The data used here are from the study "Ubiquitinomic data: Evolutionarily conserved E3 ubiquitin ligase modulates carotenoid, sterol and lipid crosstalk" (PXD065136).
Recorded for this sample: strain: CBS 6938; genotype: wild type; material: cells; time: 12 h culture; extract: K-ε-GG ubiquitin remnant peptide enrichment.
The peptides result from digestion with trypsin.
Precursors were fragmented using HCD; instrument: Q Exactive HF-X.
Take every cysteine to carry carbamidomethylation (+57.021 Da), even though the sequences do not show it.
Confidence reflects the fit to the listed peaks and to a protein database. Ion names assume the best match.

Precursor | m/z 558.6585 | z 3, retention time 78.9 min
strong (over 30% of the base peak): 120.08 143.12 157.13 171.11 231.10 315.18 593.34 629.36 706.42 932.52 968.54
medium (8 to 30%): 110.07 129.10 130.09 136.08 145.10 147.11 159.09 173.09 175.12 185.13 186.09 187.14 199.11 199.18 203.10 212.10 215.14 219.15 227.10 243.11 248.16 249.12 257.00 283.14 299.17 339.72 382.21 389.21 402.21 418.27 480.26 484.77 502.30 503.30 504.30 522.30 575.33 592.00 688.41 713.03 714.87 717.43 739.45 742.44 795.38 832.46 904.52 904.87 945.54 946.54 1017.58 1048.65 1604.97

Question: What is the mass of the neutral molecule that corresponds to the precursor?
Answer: 1672.954 Da, where the mass equals 3 times (m/z − 1.00728).

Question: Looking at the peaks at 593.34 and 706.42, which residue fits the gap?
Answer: Gap 113.08: leucine or isoleucine (L/I), residue mass 113.08.

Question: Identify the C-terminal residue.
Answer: Residue: lysine (K).

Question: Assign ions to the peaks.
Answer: 147.11 -> y1, 248.16 -> y2, 418.27 -> y4, 629.36 -> y6, 315.18 -> y6^2, 742.44 -> y7, 968.54 -> y9, 484.77 -> y9^2, 185.13 -> b2, 593.34 -> b6, 706.42 -> b7, 932.52 -> b9, 129.10 -> y1-H2O, 130.09 -> y1-NH3, 575.33 -> b6-H2O, 688.41 -> b7-H2O, 157.13 -> a2, 904.52 -> a9, 283.14 -> int PNA, 382.21 -> int PNAV, 110.07 -> imm(H)

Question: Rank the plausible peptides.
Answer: IALGHTLPELPNAVTK
Est. probability: 99%
Close rivals: none close

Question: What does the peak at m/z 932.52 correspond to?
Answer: The peak at m/z 932.52 is assigned to b9, which represents the first 9 residues (IALGHTLPE), charge 1+.

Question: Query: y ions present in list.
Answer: y1, y2, y4, y6, y7 and y9.

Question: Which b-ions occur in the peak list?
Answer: b2, b6, b7 and b9.

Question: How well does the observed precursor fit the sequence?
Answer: The error is +1.5 ppm, given a calculated m/z of 558.6577.